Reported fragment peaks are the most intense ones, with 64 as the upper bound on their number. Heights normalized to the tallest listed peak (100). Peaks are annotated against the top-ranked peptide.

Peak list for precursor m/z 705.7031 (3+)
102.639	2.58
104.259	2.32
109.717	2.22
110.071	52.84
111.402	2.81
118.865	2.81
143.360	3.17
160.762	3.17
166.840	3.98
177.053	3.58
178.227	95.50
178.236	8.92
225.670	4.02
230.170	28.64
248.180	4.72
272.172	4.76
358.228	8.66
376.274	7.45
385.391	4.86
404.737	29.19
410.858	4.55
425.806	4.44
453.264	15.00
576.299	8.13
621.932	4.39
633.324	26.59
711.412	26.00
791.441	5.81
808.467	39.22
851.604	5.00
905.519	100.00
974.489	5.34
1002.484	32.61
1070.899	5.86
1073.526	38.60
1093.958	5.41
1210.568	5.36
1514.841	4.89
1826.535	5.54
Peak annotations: {"272.172": "y(2)", "711.412": "y(6)", "808.467": "y(7)", "404.737": "y(7)^2+", "905.519": "y(8)", "453.264": "y(8)^2+", "358.228": "b(1)", "576.299": "b(3)", "633.324": "b(4)", "1002.484": "b(8)", "1073.526": "b(9)", "1210.568": "b(10)", "791.441": "y(7)-NH3", "974.489": "a(8)", "110.071": "imm. H", "230.170": "cleaved tag"}
Candidate: [TMT6plex]-QSMGPSGQAHPPPQTLPR, probability 99%
Formula: C88[13C]4H148N27[15N]O27S
Calculated mass: 2114.0894 Da
Precursor error: -0.9 ppm
Bonds covered: 9 of 17
From protein: RNA-binding protein 12 (Rbm12, A0A9K3Y8G9)
Residues: 393-410
Observed mass: 2114.087 Da

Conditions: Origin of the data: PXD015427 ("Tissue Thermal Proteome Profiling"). The origin of the sample is Rattus norvegicus. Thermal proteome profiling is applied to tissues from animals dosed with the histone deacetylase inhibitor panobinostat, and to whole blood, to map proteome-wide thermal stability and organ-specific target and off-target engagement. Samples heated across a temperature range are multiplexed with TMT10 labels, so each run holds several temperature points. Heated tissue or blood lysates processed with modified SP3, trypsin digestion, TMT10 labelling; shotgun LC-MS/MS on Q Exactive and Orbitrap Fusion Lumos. The proteins had been digested by trypsin. Frag. method: HCD.